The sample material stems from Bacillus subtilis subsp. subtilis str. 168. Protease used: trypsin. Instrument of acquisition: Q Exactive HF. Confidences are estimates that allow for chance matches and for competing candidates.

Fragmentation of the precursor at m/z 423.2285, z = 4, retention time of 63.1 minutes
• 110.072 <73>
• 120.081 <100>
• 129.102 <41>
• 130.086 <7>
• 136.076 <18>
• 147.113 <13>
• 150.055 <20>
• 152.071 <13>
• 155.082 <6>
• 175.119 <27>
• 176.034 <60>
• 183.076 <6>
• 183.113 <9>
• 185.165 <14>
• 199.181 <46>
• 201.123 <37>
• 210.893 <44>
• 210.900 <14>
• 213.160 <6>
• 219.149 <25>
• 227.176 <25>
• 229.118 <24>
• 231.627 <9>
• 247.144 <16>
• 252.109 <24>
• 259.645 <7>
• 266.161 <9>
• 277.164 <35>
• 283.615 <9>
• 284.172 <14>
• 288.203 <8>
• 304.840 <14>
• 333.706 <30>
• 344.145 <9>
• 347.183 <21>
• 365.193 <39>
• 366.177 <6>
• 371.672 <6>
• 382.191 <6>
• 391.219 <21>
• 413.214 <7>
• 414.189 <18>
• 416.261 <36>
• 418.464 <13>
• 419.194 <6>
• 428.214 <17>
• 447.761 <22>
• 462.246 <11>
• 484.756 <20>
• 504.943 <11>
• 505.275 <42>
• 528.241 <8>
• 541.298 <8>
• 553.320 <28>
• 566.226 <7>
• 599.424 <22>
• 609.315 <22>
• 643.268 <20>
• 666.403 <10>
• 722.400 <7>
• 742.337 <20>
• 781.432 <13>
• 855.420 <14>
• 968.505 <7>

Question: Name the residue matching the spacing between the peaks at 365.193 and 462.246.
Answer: The step is 97.053; proline (P) has residue mass 97.053 and matches it.

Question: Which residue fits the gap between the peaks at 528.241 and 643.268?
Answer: A residue mass of 115.027, that of aspartate (D), matches the observed gap of 115.027.

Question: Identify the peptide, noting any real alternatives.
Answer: HNLPFLLLVDDEHK, probability 0.99

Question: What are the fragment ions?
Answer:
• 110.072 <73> immonium H
• 120.081 <100> immonium F
• 129.102 <41> y1-H2O
• 130.086 <7> y1-NH3
• 136.076 <18> ?
• 147.113 <13> y1
• 150.055 <20> ?
• 152.071 <13> ?
• 155.082 <6> ?
• 175.119 <27> ?
• 176.034 <60> ?
• 183.076 <6> ?
• 183.113 <9> ?
• 185.165 <14> ?
• 199.181 <46> ?
• 201.123 <37> ?
• 210.893 <44> ?
• 210.900 <14> ?
• 213.160 <6> ?
• 219.149 <25> ?
• 227.176 <25> ?
• 229.118 <24> ?
• 231.627 <9> b4++
• 247.144 <16> ?
• 252.109 <24> b2
• 259.645 <7> ?
• 266.161 <9> y2-H2O
• 277.164 <35> ?
• 283.615 <9> ?
• 284.172 <14> y2
• 288.203 <8> ?
• 304.840 <14> ?
• 333.706 <30> ?
• 344.145 <9> ?
• 347.183 <21> b3-H2O
• 365.193 <39> b3
• 366.177 <6> ?
• 371.672 <6> y6++
• 382.191 <6> ?
• 391.219 <21> ?
• 413.214 <7> y3
• 414.189 <18> ?
• 416.261 <36> ?
• 418.464 <13> ?
• 419.194 <6> ?
• 428.214 <17> y7++
• 447.761 <22> ?
• 462.246 <11> b4
• 484.756 <20> y8++
• 504.943 <11> ?
• 505.275 <42> ?
• 528.241 <8> y4
• 541.298 <8> y9++
• 553.320 <28> ?
• 566.226 <7> ?
• 599.424 <22> ?
• 609.315 <22> b5
• 643.268 <20> y5
• 666.403 <10> ?
• 722.400 <7> b6
• 742.337 <20> y6
• 781.432 <13> ?
• 855.420 <14> y7
• 968.505 <7> y8

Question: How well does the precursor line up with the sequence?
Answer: Calculated m/z 423.2294 implies an error of -2.2 ppm.

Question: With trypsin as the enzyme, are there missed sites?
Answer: No.

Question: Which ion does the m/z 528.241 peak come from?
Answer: m/z 528.241, ion y4, the last 4 residues (DEHK), charge 1+.

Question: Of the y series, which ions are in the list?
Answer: y1, y2, y3, y4, y5, y6, y7, y8 and y9.